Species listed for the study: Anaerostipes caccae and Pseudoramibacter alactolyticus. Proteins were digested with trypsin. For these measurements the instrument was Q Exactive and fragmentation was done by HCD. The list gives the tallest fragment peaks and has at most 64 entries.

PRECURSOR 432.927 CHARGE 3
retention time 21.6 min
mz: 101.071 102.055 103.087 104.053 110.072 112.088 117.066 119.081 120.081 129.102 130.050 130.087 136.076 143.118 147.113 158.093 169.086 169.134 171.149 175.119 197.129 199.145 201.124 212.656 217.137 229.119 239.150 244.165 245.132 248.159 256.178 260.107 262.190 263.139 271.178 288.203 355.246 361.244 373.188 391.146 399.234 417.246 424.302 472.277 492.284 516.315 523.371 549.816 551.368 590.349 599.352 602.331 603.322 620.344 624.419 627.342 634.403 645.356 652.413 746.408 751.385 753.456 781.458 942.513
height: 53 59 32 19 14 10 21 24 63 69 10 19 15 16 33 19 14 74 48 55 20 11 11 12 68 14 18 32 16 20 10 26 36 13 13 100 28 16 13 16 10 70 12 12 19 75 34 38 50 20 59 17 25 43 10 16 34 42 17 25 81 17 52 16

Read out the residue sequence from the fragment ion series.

The precursor ion (m/z 432.927, charge 3+) has a neutral mass of 1295.759 Da.

Stepping through the y ions from the C-terminus, beginning from water plus a proton (19.018):
y1 175.119: +156.101 = R
y2 288.203: +113.084 = L/I
y3 417.246: +129.043 = E
y4 516.315: +99.069 = V
y5 645.356: +129.041 = E
y6 746.408: +101.052 = T
Between the last y ion and the whole peptide (MH+): 550.36 = a gap of unknown composition

b ions read from the N-terminal end; the starting point is a proton (1.007):
b2 199.145: +198.138 = possibly V + V
b3 355.246: +156.101 = R
b5 551.368: +196.122 = maybe P + V; order not shown
b6 652.413: +101.045 = T
b7 781.458: +129.045 = E

Together the steps give {198.138}R{196.122}TEVELR, with each open stretch written as its mass. Any L could be I.

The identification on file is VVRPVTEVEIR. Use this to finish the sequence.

198.138 = VV (calculated 198.137)
196.122 = PV (calculated 196.121)
Whole peptide: calculated 1295.756 Da, measured 1295.759.

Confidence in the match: confident
Identified fragments:
| m/z | ion |
|---|---|
| 102.055 | Imm-E |
| 112.088 | Imm-R-NH3 |
| 158.093 | y1-NH3+ |
| 169.134 | int(PV-CO) |
| 171.149 | a2+ |
| 175.119 | y1+ |
| 197.129 | int(PV) |
| 199.145 | b2+ |
| 201.124 | int(VT) |
| 229.119 | int(EV) |
| 256.178 | int(VR) |
| 271.178 | y2-NH3+ |
| 288.203 | y2+ |
| 355.246 | b3+ |
| 399.234 | y3-H2O+ |
| 417.246 | y3+ |
| 516.315 | y4+ |
| 523.371 | a5+ |
| 549.816 | y9++ |
| 551.368 | b5+ |
| 590.349 | y10-H2O++ |
| 599.352 | y10++ |
| 624.419 | a6+ |
| 627.342 | y5-H2O+ |
| 634.403 | b6-H2O+ |
| 645.356 | y5+ |
| 652.413 | b6+ |
| 746.408 | y6+ |
| 781.458 | b7+ |